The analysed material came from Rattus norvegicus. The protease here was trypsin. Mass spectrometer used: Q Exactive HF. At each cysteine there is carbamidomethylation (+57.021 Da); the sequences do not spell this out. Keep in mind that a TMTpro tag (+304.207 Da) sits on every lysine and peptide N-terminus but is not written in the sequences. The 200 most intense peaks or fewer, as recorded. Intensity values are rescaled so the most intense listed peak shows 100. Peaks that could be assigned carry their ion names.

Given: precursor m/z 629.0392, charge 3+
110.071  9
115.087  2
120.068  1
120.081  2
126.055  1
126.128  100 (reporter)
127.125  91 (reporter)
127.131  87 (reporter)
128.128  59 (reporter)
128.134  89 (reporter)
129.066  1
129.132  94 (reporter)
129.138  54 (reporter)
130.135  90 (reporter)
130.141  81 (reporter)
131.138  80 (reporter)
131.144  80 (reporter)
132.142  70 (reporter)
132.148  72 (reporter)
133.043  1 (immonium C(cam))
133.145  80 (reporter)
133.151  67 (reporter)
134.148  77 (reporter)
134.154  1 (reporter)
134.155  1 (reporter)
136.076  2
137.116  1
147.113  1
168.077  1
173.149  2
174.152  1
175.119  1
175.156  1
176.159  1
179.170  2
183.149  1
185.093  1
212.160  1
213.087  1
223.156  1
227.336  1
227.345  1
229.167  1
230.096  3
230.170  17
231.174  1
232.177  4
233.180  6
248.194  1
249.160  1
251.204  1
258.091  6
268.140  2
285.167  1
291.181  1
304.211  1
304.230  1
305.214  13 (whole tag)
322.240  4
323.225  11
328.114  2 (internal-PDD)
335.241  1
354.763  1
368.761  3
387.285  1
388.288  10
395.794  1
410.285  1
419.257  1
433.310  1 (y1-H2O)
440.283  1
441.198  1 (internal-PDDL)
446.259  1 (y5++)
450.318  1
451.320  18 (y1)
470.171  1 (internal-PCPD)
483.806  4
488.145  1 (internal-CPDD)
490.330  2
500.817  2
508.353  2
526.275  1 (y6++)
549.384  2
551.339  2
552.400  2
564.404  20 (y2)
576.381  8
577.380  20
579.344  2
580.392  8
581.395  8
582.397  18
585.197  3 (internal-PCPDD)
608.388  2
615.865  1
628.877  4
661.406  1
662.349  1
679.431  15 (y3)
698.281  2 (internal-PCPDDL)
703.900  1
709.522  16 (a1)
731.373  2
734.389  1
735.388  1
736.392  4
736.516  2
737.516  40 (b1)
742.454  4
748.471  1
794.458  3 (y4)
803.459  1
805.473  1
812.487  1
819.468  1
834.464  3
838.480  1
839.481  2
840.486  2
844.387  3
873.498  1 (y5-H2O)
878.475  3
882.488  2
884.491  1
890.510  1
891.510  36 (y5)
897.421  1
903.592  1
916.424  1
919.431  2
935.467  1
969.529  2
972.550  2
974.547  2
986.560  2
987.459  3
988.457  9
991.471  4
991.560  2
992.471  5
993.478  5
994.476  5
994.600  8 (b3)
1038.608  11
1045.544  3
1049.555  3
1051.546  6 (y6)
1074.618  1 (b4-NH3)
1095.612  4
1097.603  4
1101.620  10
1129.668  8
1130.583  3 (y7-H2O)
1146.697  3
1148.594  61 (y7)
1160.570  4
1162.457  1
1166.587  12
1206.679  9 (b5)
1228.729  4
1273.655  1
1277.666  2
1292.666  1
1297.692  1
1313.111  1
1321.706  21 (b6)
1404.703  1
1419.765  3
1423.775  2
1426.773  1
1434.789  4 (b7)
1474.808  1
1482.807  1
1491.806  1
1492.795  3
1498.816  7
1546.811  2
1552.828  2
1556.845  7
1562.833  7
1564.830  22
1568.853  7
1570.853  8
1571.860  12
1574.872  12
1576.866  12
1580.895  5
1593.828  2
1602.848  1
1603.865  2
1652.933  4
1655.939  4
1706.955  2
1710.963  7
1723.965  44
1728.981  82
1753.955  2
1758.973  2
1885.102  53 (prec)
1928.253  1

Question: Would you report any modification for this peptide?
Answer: No.

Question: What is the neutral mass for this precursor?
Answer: Take the m/z, subtract 1.00728, multiply what remains by 3, and you get 1884.096 Da.

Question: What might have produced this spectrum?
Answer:
#1 KPCPDDLK (99%)

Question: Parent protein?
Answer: Interleukin-6 receptor subunit beta (Il6st, P40190), residues 701 to 708.

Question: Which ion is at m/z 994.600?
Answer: The peak at m/z 994.600 is b3: the first 3 residues (KPC), charge 1+.

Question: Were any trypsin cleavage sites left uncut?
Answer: None were missed.